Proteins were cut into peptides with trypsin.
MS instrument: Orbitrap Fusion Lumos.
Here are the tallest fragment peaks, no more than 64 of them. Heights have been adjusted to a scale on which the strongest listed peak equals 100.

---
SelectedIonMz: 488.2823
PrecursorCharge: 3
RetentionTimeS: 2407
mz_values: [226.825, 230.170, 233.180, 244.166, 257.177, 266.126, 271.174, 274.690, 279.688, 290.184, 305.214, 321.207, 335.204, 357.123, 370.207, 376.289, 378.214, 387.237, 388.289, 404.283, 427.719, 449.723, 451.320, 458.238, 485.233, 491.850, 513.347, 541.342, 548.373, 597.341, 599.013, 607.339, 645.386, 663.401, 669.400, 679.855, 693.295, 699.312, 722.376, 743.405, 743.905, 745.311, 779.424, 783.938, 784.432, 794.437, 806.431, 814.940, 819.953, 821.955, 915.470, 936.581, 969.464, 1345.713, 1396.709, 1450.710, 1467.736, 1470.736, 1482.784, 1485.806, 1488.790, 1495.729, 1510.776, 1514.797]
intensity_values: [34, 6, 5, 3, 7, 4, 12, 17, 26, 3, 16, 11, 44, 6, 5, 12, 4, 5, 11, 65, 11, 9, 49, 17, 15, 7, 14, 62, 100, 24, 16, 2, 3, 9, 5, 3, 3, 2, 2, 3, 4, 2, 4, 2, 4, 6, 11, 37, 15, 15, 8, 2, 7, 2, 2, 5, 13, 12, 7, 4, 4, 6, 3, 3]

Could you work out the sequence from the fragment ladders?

With a charge of 3+, the precursor at m/z 488.2823 amounts to 1461.825 Da as a neutral molecule.

The y ions, taken from the C-terminus, build up from water plus a proton (19.018):
y1 451.320: +432.302 = K(+304.21)
y2 548.373: +97.053 = P
y3 663.401: +115.028 = D
y4 794.437: +131.036 = M
MH+ minus the last y ion: 668.40 = an unassigned stretch

The b ions, taken from the N-terminus, build up from a proton (1.007):
b1 404.283: +403.276 = V with the terminal +304.21
b2 541.342: +137.059 = H
b3 669.400: +128.058 = Q
b5 915.470: +246.070 = a gap, perhaps D + M
What remains between the final b ion and the whole peptide (MH+, less water)? 529.35 = a gap, perhaps K(+304.21) + P

The peptide assignment is (+304.21)-VHQMDPK(+304.21), for which the calculated mass is 1461.826 Da.

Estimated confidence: secure, 99%
Identified fragments:
548.373 → y(2)
404.283 → b(1)
541.342 → b(2)
451.320 → y(1)
335.204 → b(3)++
458.238 → b(5)++
274.690 → y(2)++
305.214 → cleaved tag
513.347 → a(2)
376.289 → a(1)
271.174 → b(2)++
663.401 → y(3)
449.723 → b(5)-NH3++
915.470 → b(5)
794.437 → y(4)
669.400 → b(3)
266.126 → HQ internal
645.386 → y(3)-H2O